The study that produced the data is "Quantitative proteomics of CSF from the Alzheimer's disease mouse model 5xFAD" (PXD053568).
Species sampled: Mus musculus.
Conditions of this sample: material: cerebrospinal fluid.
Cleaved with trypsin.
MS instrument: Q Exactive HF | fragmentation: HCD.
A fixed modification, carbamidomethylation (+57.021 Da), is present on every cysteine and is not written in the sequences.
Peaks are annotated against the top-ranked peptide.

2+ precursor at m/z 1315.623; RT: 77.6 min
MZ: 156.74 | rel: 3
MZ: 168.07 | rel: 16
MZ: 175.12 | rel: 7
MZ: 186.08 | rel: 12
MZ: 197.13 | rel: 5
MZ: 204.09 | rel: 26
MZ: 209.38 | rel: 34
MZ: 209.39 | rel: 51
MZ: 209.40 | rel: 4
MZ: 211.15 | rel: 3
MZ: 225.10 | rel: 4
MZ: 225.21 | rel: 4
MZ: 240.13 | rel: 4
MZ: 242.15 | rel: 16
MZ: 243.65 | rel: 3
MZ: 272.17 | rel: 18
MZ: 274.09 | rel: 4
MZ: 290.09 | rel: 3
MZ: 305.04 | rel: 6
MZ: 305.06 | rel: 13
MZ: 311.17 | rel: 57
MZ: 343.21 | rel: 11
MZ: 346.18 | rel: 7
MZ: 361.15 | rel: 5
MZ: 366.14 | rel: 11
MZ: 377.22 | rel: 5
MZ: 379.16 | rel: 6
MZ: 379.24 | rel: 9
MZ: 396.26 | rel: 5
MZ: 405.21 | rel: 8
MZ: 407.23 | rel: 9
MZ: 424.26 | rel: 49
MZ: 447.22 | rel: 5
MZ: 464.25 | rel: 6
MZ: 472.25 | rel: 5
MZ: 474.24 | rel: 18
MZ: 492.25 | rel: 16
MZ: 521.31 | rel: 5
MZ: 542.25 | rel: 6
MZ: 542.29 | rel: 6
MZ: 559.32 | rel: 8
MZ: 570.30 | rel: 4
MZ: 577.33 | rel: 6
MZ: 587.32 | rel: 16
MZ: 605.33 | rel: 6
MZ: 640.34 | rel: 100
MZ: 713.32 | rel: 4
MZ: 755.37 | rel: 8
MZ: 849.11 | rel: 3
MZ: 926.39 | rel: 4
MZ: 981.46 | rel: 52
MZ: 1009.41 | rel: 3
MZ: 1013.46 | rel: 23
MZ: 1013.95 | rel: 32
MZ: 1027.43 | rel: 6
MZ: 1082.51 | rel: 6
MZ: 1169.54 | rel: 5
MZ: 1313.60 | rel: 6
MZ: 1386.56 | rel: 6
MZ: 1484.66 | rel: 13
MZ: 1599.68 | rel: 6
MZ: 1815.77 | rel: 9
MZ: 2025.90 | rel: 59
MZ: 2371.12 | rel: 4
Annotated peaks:
  175.12 y1
  272.17 y2
  343.21 y3
  472.25 y4
  640.34 y6
  755.37 y7
  981.46 y9
  1082.51 y10
  1169.54 y11
  1313.60 y13
  1484.66 y16
  1599.68 y17
  1815.77 y19
  2025.90 y21
  1013.46 y21++
  242.15 b3
  405.21 b4
  492.25 b5
  605.33 b6
  474.24 b5-H2O
  587.32 b6-H2O
  377.22 a4
  464.25 a5
  577.33 a6
  211.15 int IP
  1013.95 y21++ 13C
Candidate: GAIYSIPISEDGGGGSSTPEDPAEAPR (confidence 0.99)
Molecular formula: C111H172N30O44
Calculated mass: 2629.2144 Da
Explained intensity: 52%
Bond coverage: 17 of 26
Protein match: Brevican core protein (Bcan, Q61361)
Location: 398-424